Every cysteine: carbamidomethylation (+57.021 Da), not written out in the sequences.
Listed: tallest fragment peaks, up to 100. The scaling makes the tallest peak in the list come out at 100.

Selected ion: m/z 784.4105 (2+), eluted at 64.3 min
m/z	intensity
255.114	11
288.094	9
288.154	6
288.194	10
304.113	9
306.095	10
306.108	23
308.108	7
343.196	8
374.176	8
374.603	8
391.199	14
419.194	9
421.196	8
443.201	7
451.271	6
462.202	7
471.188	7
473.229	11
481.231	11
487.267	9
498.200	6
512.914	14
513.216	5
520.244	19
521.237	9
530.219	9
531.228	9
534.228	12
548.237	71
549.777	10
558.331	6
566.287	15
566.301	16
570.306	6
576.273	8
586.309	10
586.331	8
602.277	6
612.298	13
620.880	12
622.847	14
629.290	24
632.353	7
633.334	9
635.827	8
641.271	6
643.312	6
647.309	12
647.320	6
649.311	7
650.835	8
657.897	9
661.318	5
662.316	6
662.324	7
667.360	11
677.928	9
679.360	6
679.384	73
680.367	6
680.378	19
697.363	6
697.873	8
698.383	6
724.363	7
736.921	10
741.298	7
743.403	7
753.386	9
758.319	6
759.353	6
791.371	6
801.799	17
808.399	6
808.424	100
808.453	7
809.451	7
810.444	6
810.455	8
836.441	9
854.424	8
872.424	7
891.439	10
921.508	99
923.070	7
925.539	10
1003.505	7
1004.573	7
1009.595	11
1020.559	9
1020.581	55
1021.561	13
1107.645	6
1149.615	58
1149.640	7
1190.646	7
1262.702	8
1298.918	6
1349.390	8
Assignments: 451.271 y3 +YIR, 566.287 y4 +D, 679.384 y5 +L, 808.424 y6 +E, 921.508 y7 +L, 1020.581 y8 +V, 1149.615 y9 +E, 1262.702 y10 +L, 697.363 y11(2+) +M, 306.108 b3 +SSM, 419.194 b4 +L, 548.237 b5 +E, 647.309 b6 +V, 566.301 y9-H2O(2+), 622.847 y10-H2O(2+), 530.219 b5-H2O, 629.290 b6-H2O, 391.199 a4, 520.244 a5, 374.176 int MLE
Putative peptide: SSMLEVLELDYIR
Confidence: secure, 99%
Modifications: none | Chemical formula: C69H114N16O23S | Calculated monoisotopic mass: 1566.7963 Da | Explained intensity: 49% | Measured neutral mass: 1566.806 Da

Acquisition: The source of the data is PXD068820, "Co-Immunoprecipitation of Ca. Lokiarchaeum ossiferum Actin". Derived from Candidatus Lokiarchaeum ossiferum. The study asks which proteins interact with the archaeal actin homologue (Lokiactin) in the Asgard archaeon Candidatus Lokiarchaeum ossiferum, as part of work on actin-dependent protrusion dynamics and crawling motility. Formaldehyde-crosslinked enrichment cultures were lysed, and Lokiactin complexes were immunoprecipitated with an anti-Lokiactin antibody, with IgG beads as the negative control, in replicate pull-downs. Sample details: material: formaldehyde-crosslinked cell lysate; treatment: anti-Lokiactin antibody pull-down; extract: immunoprecipitation, on-bead digest. Protease used: trypsin. The peptides were measured on timsTOF HT.